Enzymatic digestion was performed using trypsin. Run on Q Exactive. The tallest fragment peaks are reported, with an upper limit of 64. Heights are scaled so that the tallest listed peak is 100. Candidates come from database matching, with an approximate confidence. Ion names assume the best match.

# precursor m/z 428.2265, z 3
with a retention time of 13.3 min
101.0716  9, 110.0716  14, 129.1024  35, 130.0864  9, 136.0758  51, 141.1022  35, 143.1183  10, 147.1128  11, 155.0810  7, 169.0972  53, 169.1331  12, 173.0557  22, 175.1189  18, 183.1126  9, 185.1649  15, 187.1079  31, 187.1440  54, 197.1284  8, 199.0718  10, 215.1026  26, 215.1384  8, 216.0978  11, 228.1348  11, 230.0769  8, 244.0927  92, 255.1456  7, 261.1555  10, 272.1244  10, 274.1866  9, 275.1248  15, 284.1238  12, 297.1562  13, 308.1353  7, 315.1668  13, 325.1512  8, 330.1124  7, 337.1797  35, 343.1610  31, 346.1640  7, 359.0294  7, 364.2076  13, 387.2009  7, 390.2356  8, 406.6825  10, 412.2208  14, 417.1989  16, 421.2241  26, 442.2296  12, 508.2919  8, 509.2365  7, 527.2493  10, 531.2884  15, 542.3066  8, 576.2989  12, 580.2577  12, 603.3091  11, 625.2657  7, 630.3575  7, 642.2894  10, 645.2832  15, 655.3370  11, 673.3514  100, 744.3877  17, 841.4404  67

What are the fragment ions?
y1-H2O at 129.10, y1-NH3 at 130.09, y1 at 147.11, a2 at 187.11, b2 at 215.10, internal GAV at 228.13, internal DGA at 244.09, b3 at 272.12, internal PGE at 284.12, a4 at 315.17, b4-H2O at 325.15, y6++ at 337.18, b4 at 343.16, y3 at 390.24, y8-H2O++ at 412.22, y8++ at 421.22, b5 at 442.23, internal PGEKD at 527.25, y5 at 576.30, y6-H2O at 655.34, y6 at 673.35, y7 at 744.39, y8 at 841.44

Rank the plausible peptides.
- VDGAVPAPGEKDK 99%

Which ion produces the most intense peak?
The signal at m/z 673.3514 corresponds to y6, namely the last 6 residues (PGEKDK), charge 1+.

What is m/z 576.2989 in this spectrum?
Assignment for m/z 576.2989: y5, i.e. the last 5 residues (GEKDK), charge 1+.